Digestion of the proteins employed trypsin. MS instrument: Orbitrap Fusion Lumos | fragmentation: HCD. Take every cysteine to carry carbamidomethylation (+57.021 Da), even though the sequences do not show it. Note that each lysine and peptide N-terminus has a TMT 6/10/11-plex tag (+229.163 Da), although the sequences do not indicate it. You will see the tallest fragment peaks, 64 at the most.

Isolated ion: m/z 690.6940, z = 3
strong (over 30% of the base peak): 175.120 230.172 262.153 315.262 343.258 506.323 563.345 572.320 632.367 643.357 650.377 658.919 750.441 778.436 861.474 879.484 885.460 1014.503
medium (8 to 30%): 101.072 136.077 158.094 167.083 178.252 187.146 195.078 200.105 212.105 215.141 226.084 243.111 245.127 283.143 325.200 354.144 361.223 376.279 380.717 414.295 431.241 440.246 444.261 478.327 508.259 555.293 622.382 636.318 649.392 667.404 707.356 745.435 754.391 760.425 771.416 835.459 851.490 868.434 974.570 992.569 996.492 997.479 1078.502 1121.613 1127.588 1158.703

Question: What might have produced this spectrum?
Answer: {"IYGSQTIENQAQM[Oxidation]VSR": 0.99}

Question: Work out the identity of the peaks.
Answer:
m/z 101.072: Imm-Q
m/z 136.077: Imm-Y
m/z 158.094: y1-NH3+
m/z 175.120: y1+
m/z 187.146: internal TI-CO
m/z 200.105: internal QA
m/z 215.141: internal TI
m/z 230.172: intact tag
m/z 243.111: internal NQ
m/z 245.127: y2-NH3+
m/z 262.153: y2+
m/z 315.262: a1+
m/z 343.258: b1+
m/z 361.223: y3+
m/z 444.261: y4-CH4SO+
m/z 478.327: a2+
m/z 506.323: b2+
m/z 508.259: y4+
m/z 563.345: b3+
m/z 572.320: y5-CH4SO+
m/z 622.382: a4+
m/z 632.367: b4-H2O+
m/z 636.318: y5+
m/z 643.357: y6-CH4SO+
m/z 650.377: b4+
m/z 707.356: y6+
m/z 750.441: a5+
m/z 760.425: b5-H2O+
m/z 771.416: y7-CH4SO+
m/z 778.436: b5+
m/z 851.490: a6+
m/z 861.474: b6-H2O+
m/z 879.484: b6+
m/z 885.460: y8-CH4SO+
m/z 992.569: b7+
m/z 1014.503: y9-CH4SO+
m/z 1078.502: y9+
m/z 1121.613: b8+
m/z 1127.588: y10-CH4SO+

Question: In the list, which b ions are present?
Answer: b1, b2, b3, b4, b5, b6, b7 and b8.

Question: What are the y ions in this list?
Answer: y1, y2, y3, y4, y5, y6 and y9.

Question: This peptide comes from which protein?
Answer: IMP dehydrogenase (Dhaf_3214, B8G1I1), residues 80 to 95.